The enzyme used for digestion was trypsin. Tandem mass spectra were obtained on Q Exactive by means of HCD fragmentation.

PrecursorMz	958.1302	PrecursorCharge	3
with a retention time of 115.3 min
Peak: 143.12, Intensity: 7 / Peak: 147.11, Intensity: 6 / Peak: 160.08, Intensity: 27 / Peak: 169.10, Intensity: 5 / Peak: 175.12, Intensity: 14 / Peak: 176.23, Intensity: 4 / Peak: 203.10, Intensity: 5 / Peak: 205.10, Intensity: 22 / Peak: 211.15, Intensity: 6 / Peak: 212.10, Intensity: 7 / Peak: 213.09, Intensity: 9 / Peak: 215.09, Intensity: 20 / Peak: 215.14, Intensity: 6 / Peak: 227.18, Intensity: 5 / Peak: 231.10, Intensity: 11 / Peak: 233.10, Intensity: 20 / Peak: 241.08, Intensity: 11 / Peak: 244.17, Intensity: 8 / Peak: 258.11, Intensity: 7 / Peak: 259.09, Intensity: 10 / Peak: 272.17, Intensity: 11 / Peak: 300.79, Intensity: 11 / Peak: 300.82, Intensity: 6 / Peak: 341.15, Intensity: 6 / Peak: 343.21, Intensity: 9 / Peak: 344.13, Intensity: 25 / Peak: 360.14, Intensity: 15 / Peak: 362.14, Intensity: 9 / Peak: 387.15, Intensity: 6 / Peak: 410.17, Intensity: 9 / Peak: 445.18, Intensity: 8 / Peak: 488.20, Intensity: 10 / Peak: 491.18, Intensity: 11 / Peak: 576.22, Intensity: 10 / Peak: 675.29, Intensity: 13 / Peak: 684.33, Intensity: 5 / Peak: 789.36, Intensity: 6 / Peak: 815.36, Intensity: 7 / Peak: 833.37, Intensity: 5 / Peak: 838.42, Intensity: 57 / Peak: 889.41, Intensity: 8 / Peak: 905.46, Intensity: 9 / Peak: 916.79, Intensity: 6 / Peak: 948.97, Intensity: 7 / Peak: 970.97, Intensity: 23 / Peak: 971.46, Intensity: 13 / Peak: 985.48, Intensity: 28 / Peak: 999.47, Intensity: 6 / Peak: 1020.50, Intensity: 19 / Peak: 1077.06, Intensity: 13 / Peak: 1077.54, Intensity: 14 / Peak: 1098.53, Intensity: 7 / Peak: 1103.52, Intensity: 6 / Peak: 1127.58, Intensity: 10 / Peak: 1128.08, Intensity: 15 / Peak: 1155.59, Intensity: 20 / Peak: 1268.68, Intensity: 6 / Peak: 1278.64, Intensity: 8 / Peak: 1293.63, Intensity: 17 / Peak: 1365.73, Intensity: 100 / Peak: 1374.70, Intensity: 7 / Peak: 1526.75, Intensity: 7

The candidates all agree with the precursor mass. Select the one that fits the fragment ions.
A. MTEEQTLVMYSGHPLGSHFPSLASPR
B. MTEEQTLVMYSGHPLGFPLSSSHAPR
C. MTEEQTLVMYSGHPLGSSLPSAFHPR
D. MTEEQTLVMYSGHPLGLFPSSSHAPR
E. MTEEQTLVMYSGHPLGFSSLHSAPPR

It's D: MTEEQTLVMYSGHPLGLFPSSSHAPR.

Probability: 99%
Peak identities: 175.12 (y1 +R); 272.17 (y2 +P); 343.21 (y3 +A); 838.42 (y8); 985.48 (y9 +F); 1155.59 (y11 +GL); 1268.68 (y12 +L); 1365.73 (y13 +P); 905.46 (y17 2+); 970.97 (y18 2+ +M); 1020.50 (y19 2+ +V); 1077.06 (y20 2+ +L); 1127.58 (y21 2+ +T); 233.10 (b2 +MT); 362.14 (b3 +E); 491.18 (b4 +E); 833.37 (b7 +QTL); 215.09 (b2-H2O); 344.13 (b3-H2O); 815.36 (b7-H2O); 205.10 (a2); 169.10 (int. AP); 203.10 (int. TE-CO); 211.15 (int. PL); 213.09 (int. TE-H2O); 215.14 (int. TL); 231.10 (int. TE); 241.08 (int. EE-H2O); 258.11 (int. EQ); 259.09 (int. EE); 360.14 (int. TEE); 445.18 (int. YSGH); 488.20 (int. TEEQ); 1128.08 (y21 2+ iso1)